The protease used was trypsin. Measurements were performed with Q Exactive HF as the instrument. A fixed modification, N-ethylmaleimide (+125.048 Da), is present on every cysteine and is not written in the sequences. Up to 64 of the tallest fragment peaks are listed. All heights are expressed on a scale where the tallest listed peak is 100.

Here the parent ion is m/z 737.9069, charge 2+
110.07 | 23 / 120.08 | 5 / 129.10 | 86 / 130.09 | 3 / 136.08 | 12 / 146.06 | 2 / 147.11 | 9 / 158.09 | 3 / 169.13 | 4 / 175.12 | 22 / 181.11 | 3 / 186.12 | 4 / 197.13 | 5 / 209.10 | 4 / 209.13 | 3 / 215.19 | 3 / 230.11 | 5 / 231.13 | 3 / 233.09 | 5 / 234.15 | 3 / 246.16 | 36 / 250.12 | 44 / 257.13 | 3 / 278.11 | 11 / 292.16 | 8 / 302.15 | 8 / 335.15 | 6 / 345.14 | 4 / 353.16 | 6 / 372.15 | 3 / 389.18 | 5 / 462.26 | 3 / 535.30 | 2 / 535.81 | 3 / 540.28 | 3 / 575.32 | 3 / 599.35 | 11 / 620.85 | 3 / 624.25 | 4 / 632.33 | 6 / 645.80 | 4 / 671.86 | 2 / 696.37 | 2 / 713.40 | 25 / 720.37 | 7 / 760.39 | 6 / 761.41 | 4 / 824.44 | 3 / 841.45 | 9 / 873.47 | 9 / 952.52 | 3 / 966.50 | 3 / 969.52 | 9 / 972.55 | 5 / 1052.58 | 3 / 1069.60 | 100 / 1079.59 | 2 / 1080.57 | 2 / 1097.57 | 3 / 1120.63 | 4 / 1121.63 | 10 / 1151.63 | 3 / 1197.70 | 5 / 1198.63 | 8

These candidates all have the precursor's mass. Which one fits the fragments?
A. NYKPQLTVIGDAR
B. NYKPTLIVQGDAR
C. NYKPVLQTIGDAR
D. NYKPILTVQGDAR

NYKPVLQTIGDAR, candidate C. Counting the matched b and y ions gives 8 for A, 8 for B, 11 for C and 8 for D.

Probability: 0.99
What each peak is:
- imm. Y, 136.08
- y1-NH3, 158.09
- PV-CO internal, 169.13
- y1, 175.12
- PV internal, 197.13
- QT internal, 230.11
- y2, 246.16
- a2, 250.12
- b2, 278.11
- YK internal, 292.16
- b3-NH3, 389.18
- y10 2+, 535.30
- y11 2+, 599.35
- y6, 632.33
- y7, 760.39
- y8, 873.47
- y9, 972.55
- y10-NH3, 1052.58
- y10, 1069.60
- y11, 1197.70